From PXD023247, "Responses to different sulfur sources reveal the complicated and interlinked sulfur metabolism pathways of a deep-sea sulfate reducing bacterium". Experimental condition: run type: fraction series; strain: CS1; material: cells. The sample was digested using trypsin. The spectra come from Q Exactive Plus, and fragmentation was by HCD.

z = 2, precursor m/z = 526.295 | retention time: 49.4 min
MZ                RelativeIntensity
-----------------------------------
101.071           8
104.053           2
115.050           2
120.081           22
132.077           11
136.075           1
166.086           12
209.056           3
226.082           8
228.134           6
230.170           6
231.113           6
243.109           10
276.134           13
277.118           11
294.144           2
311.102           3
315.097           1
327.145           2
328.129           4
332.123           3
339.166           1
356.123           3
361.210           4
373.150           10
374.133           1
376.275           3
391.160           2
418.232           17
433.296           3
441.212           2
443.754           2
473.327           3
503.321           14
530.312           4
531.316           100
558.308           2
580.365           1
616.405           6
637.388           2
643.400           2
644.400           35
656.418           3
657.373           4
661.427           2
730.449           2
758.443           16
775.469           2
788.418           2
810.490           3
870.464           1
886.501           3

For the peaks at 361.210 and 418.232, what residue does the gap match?
Here the gap is 57.022, a match for glycine (G) with its residue mass of 57.021.

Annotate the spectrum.
166.09 [y1 +F] | 294.14 [y2 +Q] | 361.21 [b1 +[+229.1629]-M] | 418.23 [b2 +G] | 531.32 [b3 +L] | 644.40 [b4 +I] | 758.44 [b5 +N] | 886.50 [b6 +Q] | 276.13 [y2-H2O] | 277.12 [y2-NH3] | 391.16 [y3-NH3] | 503.32 [a3] | 616.41 [a4] | 730.45 [a5] | 228.13 [int. IN] | 243.11 [int. NQ] | 101.07 [Q immonium] | 104.05 [M immonium] | 120.08 [F immonium] | 230.17 [tag ion]

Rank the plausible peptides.
* [+229.1629]-MGLINQF, 99%

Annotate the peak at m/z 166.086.
That's y1 at m/z 166.086, in other words the last residue (F), charge 1+.

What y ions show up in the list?
y1 and y2.

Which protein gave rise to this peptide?
Iron-sulfur cluster carrier protein (DQK91_17290, A0A6P1ZEL3), residues 132 to 138.